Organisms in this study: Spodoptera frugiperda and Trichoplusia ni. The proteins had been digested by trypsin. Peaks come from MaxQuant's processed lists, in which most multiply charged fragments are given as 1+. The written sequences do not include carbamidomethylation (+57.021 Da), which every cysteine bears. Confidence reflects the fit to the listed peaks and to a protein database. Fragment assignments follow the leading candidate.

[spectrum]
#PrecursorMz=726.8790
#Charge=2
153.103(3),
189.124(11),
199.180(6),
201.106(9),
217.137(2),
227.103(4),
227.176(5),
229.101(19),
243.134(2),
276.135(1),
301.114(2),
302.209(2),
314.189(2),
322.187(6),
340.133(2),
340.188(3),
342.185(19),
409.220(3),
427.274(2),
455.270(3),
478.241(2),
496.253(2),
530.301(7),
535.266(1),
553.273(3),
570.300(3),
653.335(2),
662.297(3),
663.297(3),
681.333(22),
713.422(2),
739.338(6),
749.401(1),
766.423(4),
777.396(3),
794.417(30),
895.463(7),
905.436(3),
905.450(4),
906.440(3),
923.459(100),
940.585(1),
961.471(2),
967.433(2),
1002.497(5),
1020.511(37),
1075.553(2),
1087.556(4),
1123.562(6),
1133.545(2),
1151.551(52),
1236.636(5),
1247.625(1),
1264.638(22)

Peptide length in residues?
14 residues.

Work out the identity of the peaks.
- y2, 189.124
- y3, 302.209
- y5, 530.301
- b3, 322.187
- b4, 409.220
- b5, 496.253
- b6, 553.273
- b7, 681.333
- b8, 794.417
- b9, 923.459
- b10, 1020.511
- b11, 1151.551
- b12, 1264.638
- b5-18, 478.241
- b6-18, 535.266
- b8-17, 777.396
- b9-18, 905.450
- b9-17, 906.440
- b10-18, 1002.497
- b11-18, 1133.545
- a7, 653.335
- a8, 766.423
- a9, 895.463
- a11, 1123.562
- a12, 1236.636
- internal LI-28, 199.180
- internal PM-28, 201.106
- internal EP, 227.103
- internal LI, 227.176
- internal PM, 229.101
- internal LE, 243.134
- internal LEP, 340.188
- internal PML, 342.185
- internal PMLI, 455.270

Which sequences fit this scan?
1. ALHSSGQLEPMLIG | 0.99